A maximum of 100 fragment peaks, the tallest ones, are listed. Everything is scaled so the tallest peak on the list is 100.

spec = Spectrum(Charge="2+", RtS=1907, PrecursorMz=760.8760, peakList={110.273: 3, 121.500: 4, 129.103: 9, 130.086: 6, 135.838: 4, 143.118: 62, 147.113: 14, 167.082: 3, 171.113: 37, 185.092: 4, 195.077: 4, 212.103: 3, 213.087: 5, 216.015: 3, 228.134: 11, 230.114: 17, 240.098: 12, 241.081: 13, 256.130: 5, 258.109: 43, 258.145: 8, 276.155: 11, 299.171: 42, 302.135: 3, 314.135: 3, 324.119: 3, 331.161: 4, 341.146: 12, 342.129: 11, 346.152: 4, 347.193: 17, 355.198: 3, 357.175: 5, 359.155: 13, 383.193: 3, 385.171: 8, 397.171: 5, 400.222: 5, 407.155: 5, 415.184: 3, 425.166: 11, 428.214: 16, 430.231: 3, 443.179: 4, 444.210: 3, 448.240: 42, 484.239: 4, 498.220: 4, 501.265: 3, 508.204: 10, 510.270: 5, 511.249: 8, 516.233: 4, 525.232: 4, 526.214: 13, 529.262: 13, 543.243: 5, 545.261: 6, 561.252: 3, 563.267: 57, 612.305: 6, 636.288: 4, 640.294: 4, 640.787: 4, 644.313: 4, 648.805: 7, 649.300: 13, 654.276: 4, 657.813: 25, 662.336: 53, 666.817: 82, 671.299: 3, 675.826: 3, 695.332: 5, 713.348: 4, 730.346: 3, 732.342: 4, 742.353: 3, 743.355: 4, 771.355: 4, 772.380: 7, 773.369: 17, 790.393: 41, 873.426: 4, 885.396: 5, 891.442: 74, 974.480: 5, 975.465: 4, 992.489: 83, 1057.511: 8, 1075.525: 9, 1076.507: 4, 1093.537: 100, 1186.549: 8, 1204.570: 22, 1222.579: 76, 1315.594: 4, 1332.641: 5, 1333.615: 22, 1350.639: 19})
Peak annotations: 147.113 [y1+ +K]; 276.155 [y2+ +E]; 347.193 [y3+ +A]; 448.240 [y4+ +T]; 563.267 [y5+ +D]; 662.336 [y6+ +V]; 790.393 [y7+ +Q]; 891.442 [y8+ +T]; 992.489 [y9+ +T]; 1093.537 [y10+ +T]; 1222.579 [y11+ +E]; 1350.639 [y12+ +Q]; 675.826 [y12++]; 171.113 [b2+ +AV]; 299.171 [b3+ +Q]; 428.214 [b4+ +E]; 529.262 [b5+ +T]; 129.103 [y1-H2O+]; 130.086 [y1-NH3+]; 258.145 [y2-H2O+]; 430.231 [y4-H2O+]; 545.261 [y5-H2O+]; 772.380 [y7-H2O+]; 773.369 [y7-NH3+]; 873.426 [y8-H2O+]; 974.480 [y9-H2O+]; 975.465 [y9-NH3+]; 1075.525 [y10-H2O+]; 1076.507 [y10-NH3+]; 1204.570 [y11-H2O+]; 1333.615 [y12-NH3+]; 666.817 [y12-H2O++]; 511.249 [b5-H2O+]; 713.348 [b7-H2O+]; 143.118 [a2+]; 400.222 [a4+]; 501.265 [a5+]; 212.103 [int TQ-H2O]; 228.134 [int VQ]; 230.114 [int TQ]; 240.098 [int QE-H2O]; 258.109 [int QE]; 302.135 [int TAE]; 331.161 [int TTQ]; 341.146 [int QET-H2O]; 357.175 [int VQE]; 359.155 [int QET]; 444.210 [int TQVD]
Likeliest peptide: AVQETTTQVDTAEK [0.99]
Formula: C62H105N17O27 | Theoretical neutral mass: 1519.7366 Da | Mass error: +0.6 ppm | Share of listed intensity explained: 79% | Bond coverage: 12 of 13 | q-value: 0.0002 | Observed mass: 1519.737 Da | Order taken from the database: A1-V2

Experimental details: Sample organism: Segatella baroniae B14. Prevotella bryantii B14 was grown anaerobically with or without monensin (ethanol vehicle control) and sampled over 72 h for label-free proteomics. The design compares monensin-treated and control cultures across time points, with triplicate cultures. Sample details: strain: B14; material: cells; medium: M2-B. Cleaved with trypsin. Run on Q Exactive HF, fragmented with HCD.